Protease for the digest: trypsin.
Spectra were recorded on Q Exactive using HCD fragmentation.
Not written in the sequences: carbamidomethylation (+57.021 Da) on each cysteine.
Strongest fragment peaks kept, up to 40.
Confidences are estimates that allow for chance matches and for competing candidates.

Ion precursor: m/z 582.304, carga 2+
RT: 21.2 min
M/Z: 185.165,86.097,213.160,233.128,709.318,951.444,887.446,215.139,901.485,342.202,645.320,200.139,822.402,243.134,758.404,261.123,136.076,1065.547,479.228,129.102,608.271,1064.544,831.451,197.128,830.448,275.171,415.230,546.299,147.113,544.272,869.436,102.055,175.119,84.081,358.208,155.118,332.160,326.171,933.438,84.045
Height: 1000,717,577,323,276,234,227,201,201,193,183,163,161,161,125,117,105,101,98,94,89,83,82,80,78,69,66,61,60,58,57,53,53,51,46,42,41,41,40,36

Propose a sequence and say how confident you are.
VLEITEGM[Oxidation]GAK [very strong, 99%]

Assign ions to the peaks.
84.045,immonium E-H2O
84.081,immonium K-NH3
86.097,immonium L/I
102.055,immonium E
129.102,y1-H2O
147.113,y1
185.165,a2
197.128,int(IT-H2O)
200.139,y2-H2O
213.160,b2
215.139,int(IT)
243.134,int(LE)
275.171,y3
342.202,b3
358.208,y4-CH4SO
415.230,y5-CH4SO
479.228,y5
544.272,y6-CH4SO
608.271,y6
645.320,y7-CH4SO
709.318,y7
758.404,y8-CH4SO
822.402,y8
887.446,y9-CH4SO
933.438,y9-H2O
951.444,y9